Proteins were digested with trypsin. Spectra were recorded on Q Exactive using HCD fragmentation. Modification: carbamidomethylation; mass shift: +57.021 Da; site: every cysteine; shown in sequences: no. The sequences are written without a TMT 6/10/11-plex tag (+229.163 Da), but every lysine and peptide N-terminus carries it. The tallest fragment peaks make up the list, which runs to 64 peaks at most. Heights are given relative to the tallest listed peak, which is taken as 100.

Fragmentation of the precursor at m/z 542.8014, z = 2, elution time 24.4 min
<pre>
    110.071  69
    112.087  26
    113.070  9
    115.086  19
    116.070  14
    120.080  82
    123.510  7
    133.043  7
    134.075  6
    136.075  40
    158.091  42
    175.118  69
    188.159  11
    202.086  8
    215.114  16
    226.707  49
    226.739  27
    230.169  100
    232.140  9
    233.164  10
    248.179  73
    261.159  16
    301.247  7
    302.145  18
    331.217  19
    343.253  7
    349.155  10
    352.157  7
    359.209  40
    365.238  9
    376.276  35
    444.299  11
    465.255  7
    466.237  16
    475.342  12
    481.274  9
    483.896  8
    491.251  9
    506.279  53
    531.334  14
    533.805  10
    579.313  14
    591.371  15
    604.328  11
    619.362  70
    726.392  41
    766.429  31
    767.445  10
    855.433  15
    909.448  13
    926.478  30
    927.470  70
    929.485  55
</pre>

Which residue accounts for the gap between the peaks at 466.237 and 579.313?
Here the gap is 113.076, a match for leucine or isoleucine (L/I) with its residue mass of 113.084.

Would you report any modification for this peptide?
No modification to report.

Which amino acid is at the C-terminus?
Arginine, symbol R.

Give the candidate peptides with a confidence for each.
EFIFSGR [confident, 99%]

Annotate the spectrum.
112.087 -> immonium R-NH3, 120.080 -> immonium F, 158.091 -> y(1)-NH3, 175.118 -> y(1), 215.114 -> y(2)-NH3, 230.169 -> intact tag, 232.140 -> y(2), 302.145 -> y(3)-NH3, 331.217 -> a(1), 359.209 -> b(1), 466.237 -> y(4), 506.279 -> b(2), 533.805 -> p-H2O++, 579.313 -> y(5), 591.371 -> a(3), 619.362 -> b(3), 726.392 -> y(6), 766.429 -> b(4), 767.445 -> b(4) 13C

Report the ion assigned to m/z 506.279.
The peak at m/z 506.279 is b(2): the first 2 residues (EF), charge 1+.